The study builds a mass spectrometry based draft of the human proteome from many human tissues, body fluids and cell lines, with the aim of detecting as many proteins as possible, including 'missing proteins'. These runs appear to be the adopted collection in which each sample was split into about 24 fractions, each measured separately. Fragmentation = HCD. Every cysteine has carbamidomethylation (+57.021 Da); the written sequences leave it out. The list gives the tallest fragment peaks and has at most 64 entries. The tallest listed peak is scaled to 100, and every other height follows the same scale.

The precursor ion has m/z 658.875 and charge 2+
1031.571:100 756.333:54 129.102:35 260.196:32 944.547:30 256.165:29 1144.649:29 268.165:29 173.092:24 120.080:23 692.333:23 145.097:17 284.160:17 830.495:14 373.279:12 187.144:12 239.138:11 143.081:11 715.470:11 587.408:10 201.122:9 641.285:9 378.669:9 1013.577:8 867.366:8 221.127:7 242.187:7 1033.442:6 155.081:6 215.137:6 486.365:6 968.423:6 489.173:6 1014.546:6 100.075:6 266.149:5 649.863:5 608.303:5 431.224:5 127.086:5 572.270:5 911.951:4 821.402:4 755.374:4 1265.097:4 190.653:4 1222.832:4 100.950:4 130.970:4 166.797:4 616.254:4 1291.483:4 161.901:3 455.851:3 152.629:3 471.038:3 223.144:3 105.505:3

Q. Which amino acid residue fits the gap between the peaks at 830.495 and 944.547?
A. The distance between the peaks is 114.052, which fits the residue mass of asparagine (N), 114.043.

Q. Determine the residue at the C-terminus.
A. L/I, that is, leucine or isoleucine.

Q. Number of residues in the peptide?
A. A total of 13 residues.

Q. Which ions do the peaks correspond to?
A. {"260.196": "y2 +KL", "373.279": "y3 +L", "486.365": "y4 +I", "587.408": "y5 +T", "715.470": "y7 +GA", "830.495": "y8 +D", "944.547": "y9 +N", "1031.571": "y10 +S", "1144.649": "y11 +I", "173.092": "b2 +AT", "242.187": "y2-H2O", "1014.546": "y10-NH3", "155.081": "b2-H2O", "268.165": "b3-H2O", "641.285": "b7-H2O", "145.097": "a2", "649.863": "prec-H2O^2+", "187.144": "TI-CO internal", "201.122": "IS internal", "215.137": "TI internal"}

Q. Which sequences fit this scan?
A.
- ATISNDGATILKL [0.99]

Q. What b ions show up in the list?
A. b2.

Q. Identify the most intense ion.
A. At m/z 1031.571 the ion is y10, which denotes the last 10 residues (SNDGATILKL), charge 1+.